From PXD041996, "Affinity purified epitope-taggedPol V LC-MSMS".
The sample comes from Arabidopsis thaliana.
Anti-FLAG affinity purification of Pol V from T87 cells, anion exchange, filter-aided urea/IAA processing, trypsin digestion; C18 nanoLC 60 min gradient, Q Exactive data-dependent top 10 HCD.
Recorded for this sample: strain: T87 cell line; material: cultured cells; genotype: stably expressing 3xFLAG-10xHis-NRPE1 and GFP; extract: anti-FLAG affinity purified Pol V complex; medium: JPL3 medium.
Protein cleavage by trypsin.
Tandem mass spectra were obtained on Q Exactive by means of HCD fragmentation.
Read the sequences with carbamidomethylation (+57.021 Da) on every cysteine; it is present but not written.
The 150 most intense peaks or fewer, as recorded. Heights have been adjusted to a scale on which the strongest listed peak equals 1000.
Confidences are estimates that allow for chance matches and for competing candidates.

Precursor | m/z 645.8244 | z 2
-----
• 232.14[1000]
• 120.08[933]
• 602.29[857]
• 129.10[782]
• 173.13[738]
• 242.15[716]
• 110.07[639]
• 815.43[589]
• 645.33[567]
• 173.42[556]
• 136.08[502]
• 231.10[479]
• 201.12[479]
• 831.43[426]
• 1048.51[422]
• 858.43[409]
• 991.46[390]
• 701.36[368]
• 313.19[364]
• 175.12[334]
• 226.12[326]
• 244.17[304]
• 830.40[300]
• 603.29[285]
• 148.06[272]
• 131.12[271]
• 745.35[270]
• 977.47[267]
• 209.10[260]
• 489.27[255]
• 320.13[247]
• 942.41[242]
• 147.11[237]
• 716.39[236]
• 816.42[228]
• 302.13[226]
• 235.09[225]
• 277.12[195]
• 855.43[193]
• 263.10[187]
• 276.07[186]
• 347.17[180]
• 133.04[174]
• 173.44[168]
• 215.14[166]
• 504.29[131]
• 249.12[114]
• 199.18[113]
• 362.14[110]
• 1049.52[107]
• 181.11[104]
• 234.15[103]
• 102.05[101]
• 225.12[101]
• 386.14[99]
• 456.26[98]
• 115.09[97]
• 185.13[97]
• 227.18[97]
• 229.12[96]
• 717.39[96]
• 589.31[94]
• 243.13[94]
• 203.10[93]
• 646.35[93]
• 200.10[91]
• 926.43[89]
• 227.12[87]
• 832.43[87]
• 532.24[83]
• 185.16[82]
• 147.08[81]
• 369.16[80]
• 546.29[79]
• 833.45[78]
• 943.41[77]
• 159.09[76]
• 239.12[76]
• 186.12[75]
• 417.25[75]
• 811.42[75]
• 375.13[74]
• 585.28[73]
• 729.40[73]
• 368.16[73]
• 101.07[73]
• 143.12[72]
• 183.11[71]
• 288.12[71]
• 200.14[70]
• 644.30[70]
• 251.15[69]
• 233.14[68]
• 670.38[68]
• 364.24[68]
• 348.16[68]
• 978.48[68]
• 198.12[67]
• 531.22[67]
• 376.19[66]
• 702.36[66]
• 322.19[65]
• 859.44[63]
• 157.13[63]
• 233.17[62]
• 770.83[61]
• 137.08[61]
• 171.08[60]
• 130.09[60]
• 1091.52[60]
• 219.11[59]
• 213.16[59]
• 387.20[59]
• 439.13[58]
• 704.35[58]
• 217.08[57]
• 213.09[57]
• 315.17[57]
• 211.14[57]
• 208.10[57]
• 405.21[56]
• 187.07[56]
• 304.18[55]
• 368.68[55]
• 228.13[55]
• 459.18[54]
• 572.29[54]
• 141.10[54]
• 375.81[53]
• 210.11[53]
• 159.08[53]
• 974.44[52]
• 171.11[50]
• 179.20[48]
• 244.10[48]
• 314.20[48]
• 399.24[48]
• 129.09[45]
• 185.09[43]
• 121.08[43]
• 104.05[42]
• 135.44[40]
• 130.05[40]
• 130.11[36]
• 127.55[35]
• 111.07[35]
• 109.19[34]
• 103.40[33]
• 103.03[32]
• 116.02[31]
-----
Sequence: SIVCDAVEIER
How sure: very likely, 90%
Chemical formula: C53H91N15O20S
Monoisotopic mass: 1289.6286 Da
Intensity explained: 14%
Residues whose order the peaks leave open: S1-I2, A6-V7, I9-E10
Labelled peaks: y1+ 175.12, y3+ 417.25, y4+ 546.29, y6+ 716.39, y7+ 831.43, y8+ 991.46, b2+ 201.12, b7+ 745.35, y3-H2O+ 399.24, y8-NH3+ 974.44, b2-H2O+ 183.11, a2+ 173.13, imm. E 102.05, imm. C(cam) 133.04, y7+ 13C 832.43